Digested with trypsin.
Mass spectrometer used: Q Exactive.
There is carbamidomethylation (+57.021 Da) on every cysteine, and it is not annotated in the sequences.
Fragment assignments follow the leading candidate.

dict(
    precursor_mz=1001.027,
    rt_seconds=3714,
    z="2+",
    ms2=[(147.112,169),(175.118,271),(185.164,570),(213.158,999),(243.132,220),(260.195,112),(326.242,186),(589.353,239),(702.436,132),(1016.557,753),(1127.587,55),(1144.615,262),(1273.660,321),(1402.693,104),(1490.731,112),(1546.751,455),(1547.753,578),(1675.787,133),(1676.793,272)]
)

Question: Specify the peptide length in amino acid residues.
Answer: It has 19 residues.

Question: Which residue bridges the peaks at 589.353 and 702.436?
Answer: Peak-to-peak difference 113.083; matches leucine or isoleucine (L/I), residue mass 113.084.

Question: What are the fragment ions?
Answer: 147.11 -> y1+; 260.20 -> y2+; 589.35 -> y5+; 702.44 -> y6+; 1016.56 -> y10+; 1144.62 -> y11+; 1273.66 -> y12+; 1402.69 -> y13+; 1546.75 -> y15+; 1675.79 -> y16+; 213.16 -> b2+; 326.24 -> b3+; 1127.59 -> y11-NH3+; 185.16 -> a2+; 243.13 -> internal-IE; 1547.75 -> y15+ isotope

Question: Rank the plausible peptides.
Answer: VLIEGSEEQGGAELSELIK (high)